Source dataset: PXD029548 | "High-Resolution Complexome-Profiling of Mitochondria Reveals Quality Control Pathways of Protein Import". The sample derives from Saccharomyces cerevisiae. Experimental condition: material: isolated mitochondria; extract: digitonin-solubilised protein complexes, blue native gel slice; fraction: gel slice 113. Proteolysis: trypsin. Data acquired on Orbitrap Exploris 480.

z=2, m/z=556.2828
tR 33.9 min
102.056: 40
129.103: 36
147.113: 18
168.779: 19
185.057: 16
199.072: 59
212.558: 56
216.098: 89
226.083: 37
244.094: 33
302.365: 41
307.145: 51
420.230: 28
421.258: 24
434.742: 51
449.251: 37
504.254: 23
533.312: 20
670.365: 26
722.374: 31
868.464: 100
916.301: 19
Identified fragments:
mz,ion
147.11,y1
307.15,y2
420.23,y3
533.31,y4
670.37,y5
868.46,y7
434.74,y7++
244.09,b2
129.10,y1-H2O
226.08,b2-H2O
216.10,a2
449.25,int PTHI
102.06,immonium E
Match: NEPTHIIC[Carbamidomethyl]K
Assignment confidence: confident, 99%
Elemental formula: C47H78N14O15S
Precursor mass error: +1.7 ppm
Share of listed intensity explained: 66%
Organism: Saccharomyces cerevisiae
Precursor neutral mass: 1110.551 Da
Residues the ladder does not order: N1-E2, P3-T4